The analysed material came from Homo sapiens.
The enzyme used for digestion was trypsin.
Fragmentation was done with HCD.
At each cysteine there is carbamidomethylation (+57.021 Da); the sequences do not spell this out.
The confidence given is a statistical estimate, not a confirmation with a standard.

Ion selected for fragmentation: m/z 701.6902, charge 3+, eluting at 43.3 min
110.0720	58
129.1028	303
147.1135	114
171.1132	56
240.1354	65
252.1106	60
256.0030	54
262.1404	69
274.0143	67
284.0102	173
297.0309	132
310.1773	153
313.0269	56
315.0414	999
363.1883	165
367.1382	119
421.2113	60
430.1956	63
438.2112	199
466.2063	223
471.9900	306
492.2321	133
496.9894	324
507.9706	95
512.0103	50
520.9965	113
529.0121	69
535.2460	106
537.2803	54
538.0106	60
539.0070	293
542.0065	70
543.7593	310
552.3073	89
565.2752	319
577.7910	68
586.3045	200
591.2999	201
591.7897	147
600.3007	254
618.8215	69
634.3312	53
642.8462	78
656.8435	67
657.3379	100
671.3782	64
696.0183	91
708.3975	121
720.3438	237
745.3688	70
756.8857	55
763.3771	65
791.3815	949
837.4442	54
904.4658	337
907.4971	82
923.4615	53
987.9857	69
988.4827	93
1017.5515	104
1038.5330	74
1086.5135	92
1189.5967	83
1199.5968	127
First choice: KEGDKINEGDLIAEVETDK 99%
Mods: none; Elemental formula: C88H147N23O36; Error: +5.2 ppm; Share of listed intensity explained: 46%; Source protein: Dihydrolipoyllysine-residue acetyltransferase component of pyruvate dehydrogenase complex, mitochondrial (DLAT, P10515); Position in protein: 114-132; Taxon: Homo sapiens; Neutral mass: 2102.049 Da; Order not shown by the fragments: G3-D4, K5-I6, N7-E8, G9-D10
Matched peaks: 147.1135 y1 | 262.1404 y2 | 363.1883 y3 | 492.2321 y4 | 591.2999 y5 | 720.3438 y6 | 791.3815 y7 | 904.4658 y8 | 1017.5515 y9 | 1189.5967 y11 | 837.4442 y15 2+ | 923.4615 y17 2+ | 987.9857 y18 2+ | 430.1956 b4 | 671.3782 b6 | 1086.5135 b10 | 543.7593 b10 2+ | 1199.5968 b11 | 600.3007 b11 2+ | 656.8435 b12 2+ | 756.8857 b14 2+ | 129.1028 y1-H2O | 240.1354 b2-H2O | 535.2460 b10-NH3 2+ | 591.7897 b11-NH3 2+ | 696.0183 precursor-NH3 3+ | 988.4827 y18 2+ isotope